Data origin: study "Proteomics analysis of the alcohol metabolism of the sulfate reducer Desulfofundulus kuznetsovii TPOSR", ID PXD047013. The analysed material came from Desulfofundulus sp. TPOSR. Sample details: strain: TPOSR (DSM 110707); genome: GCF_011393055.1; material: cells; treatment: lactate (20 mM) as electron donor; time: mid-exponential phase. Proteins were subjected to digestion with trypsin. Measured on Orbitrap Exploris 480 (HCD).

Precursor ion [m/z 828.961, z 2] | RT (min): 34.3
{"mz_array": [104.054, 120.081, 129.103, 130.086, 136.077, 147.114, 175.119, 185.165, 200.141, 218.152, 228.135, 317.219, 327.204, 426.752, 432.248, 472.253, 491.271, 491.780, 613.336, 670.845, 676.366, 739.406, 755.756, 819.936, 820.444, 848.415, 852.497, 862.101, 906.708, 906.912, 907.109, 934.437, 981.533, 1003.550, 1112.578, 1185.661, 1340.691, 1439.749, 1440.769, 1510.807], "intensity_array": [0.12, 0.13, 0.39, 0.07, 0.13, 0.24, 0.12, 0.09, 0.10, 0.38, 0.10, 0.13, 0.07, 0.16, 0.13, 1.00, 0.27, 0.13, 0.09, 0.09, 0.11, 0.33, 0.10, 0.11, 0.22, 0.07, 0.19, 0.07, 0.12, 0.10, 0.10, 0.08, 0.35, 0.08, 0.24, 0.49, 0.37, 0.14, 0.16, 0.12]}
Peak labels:
472.253  b4
1185.661  y11
129.103  y1-H2O
218.152  y2
1340.691  b12
981.533  b9
739.406  b7
491.271  b9^2
1112.578  b10
147.114  y1
820.444  parent-NH3^2
852.497  b8
426.752  b8^2
1439.749  b13
317.219  y3
432.248  y4
104.054  immonium M
1510.807  b14
676.366  y6
819.936  parent-H2O^2
200.141  y2-H2O
613.336  b11^2
670.845  b12^2
130.086  y1-NH3
Likeliest peptide: RSIDPAVLEMIDVAK
How sure: confident
Lower-ranked matches: none
PTMs: none
Molecular formula: C72H125N19O23S
Calculated monoisotopic mass: 1655.8916 Da
Explained intensity: 78%
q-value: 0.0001
From protein: Carbon monoxide dehydrogenase (SAMN02745219_00985, A0A1M6DNM0)
Protein positions: 27-41
Observed mass: 1655.907 Da